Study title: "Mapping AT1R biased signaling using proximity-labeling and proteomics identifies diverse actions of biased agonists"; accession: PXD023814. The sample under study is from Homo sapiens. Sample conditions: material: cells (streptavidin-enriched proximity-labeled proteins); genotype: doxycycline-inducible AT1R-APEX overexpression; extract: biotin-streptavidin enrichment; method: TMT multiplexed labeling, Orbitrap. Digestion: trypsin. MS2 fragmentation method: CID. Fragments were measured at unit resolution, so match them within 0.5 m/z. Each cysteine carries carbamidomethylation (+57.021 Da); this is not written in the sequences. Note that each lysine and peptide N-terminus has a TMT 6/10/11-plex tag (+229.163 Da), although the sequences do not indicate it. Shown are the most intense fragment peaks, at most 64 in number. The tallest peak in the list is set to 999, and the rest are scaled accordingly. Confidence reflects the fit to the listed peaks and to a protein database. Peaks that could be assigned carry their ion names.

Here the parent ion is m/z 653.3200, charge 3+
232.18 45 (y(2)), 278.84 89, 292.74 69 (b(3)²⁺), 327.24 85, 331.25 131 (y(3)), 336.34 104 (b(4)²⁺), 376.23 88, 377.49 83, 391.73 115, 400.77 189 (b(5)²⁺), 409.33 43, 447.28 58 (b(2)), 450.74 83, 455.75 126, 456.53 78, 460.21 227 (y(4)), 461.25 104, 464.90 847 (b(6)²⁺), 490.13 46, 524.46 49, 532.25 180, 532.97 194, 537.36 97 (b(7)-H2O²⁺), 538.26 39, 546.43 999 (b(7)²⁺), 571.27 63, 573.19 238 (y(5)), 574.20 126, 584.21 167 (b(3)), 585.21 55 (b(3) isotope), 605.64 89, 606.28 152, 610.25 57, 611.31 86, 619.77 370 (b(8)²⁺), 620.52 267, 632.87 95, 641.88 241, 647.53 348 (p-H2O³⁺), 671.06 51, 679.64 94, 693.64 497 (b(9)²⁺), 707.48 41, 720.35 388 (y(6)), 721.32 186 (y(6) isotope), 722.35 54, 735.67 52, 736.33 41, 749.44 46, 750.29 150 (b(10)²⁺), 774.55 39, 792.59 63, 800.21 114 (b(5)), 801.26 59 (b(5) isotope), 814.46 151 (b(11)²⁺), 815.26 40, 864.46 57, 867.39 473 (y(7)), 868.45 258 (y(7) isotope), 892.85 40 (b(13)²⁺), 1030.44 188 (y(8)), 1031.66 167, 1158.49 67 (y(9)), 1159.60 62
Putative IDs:
* CGHSEQYFFLEVGR: 99%
Mods: only the fixed ones
Formula: C85[13C]4H129N22[15N]O25S
Mass error: +1.4 ppm
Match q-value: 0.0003
Protein match: Insulin receptor substrate 4 (IRS4, O14654)
Position in protein: 285-298
Order not fixed by the main ion series: C1-G2